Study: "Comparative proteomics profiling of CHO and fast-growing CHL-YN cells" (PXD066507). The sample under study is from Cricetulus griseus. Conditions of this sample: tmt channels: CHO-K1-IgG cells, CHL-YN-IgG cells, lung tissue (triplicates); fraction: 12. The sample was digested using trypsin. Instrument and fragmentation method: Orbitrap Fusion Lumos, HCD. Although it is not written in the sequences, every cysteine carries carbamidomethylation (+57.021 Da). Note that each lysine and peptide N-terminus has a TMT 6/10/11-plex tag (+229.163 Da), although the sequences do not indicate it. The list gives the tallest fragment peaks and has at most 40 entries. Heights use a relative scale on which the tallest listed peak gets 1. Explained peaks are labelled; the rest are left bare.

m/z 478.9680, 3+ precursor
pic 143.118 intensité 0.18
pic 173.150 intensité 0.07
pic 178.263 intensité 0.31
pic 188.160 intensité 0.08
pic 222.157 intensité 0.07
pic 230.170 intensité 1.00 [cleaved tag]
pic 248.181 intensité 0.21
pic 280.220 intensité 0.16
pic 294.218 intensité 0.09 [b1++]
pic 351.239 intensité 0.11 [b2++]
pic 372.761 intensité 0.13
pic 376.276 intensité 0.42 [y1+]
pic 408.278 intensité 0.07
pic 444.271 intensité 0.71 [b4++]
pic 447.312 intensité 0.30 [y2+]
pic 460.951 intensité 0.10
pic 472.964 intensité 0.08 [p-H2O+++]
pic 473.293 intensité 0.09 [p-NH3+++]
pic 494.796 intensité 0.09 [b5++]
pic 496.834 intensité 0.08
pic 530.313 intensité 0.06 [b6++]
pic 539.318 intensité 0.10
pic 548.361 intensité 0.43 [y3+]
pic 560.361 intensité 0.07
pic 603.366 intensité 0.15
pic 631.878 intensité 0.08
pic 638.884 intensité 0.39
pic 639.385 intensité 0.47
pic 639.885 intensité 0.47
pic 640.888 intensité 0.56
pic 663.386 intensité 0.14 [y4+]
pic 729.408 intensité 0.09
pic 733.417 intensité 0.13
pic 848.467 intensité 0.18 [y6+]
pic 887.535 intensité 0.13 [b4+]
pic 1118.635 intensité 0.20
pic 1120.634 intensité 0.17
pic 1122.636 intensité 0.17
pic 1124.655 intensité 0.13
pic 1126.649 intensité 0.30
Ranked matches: {"KNADTAK": "99%"}
Modified residues: only the fixed ones | Formula: C54[13C]12H114N13[15N]3O18 | Bonds covered: 6 of 6 | Neutral mass: 1433.882 Da